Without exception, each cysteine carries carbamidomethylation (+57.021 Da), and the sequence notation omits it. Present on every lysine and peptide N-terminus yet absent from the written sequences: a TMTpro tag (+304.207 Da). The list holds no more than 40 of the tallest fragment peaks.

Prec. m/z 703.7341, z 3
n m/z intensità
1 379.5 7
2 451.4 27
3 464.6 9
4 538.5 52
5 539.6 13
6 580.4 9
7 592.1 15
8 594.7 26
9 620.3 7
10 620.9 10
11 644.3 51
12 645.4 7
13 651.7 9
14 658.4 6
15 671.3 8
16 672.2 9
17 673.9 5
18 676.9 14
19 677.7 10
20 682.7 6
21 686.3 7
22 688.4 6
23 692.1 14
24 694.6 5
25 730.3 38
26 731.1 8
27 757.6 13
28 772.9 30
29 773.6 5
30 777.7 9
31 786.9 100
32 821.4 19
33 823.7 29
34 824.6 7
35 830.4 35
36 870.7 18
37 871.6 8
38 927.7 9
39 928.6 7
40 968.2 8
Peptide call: EHSVLGPYVDGLSK (confidence 99%)
PTMs: only the fixed ones
Formula: C83[13C]14H155N19[15N]4O28
Theoretical neutral mass: 2108.1763 Da
Bonds covered: 9 of 13
Source protein: Kinesin-like protein KIF13B (KIF13B, Q9NQT8)
Species: Homo sapiens
Stretches of unproven order: E1-S3, P7-Y8, D10-G11
What each peak is: 451.4 y1 +K; 538.5 y2 +S; 651.7 y3 +L; 823.7 y5 +DG; 592.1 y8++ +PYV; 676.9 y10++ +LG; 658.4 b3 +EHS; 757.6 b4 +V; 379.5 b4++; 870.7 b5 +L; 927.7 b6 +G; 464.6 b6++; 594.7 b8++ +PY; 644.3 b9++ +V; 730.3 b11++ +DG; 786.9 b12++ +L; 830.4 b13++ +S; 777.7 b12-H2O++; 539.6 y2 iso1; 824.6 y5 iso1; 871.6 b5 iso1

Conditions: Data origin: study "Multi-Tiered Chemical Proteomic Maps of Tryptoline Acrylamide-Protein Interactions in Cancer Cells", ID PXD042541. Taxonomy: Homo sapiens. Experimental condition: strain: Ramos; material: cells. Protein digestion was performed with trypsin. Fragmentation type: CID. Fragment masses are of low resolution, good to about 0.5 m/z.